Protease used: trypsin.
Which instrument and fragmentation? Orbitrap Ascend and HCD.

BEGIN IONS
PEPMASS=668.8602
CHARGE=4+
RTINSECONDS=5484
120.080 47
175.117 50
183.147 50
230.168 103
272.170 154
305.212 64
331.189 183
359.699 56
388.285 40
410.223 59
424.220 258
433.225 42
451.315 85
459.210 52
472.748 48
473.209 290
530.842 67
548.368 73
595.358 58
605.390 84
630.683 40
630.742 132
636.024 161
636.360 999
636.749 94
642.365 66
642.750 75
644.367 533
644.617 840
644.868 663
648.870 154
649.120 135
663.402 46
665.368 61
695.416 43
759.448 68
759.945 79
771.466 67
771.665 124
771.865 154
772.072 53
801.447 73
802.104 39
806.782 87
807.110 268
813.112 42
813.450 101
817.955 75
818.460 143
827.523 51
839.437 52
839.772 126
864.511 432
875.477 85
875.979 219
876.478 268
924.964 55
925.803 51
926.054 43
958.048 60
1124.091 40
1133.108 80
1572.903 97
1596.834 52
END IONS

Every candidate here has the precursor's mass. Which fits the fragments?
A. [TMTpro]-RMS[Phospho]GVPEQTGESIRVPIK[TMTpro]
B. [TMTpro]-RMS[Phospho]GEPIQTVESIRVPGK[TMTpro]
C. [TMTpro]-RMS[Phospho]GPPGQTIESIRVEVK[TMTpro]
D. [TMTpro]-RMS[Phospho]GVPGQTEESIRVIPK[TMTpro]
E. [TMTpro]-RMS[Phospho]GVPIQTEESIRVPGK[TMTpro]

The peptide is [TMTpro]-RMS[Phospho]GEPIQTVESIRVPGK[TMTpro] (B).

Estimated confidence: 0.99
Peaks accounted for:
precursor-H3PO4^4 isotope: 644.617
precursor-H3PO4^4 2nd isotope: 644.868
precursor-H3PO4^4: 644.367
y13^2: 864.511
b5^2: 473.209
b5-H3PO4^2: 424.220
b3-H3PO4^2: 331.189
y1: 451.315
y3: 605.390
y11^2 isotope: 759.945
y11^2: 759.448
y7^2: 530.842
intact tag: 305.212
y8^2: 595.358
b4-H3PO4^2: 359.699
b6-H3PO4^2: 472.748
y10^2: 695.416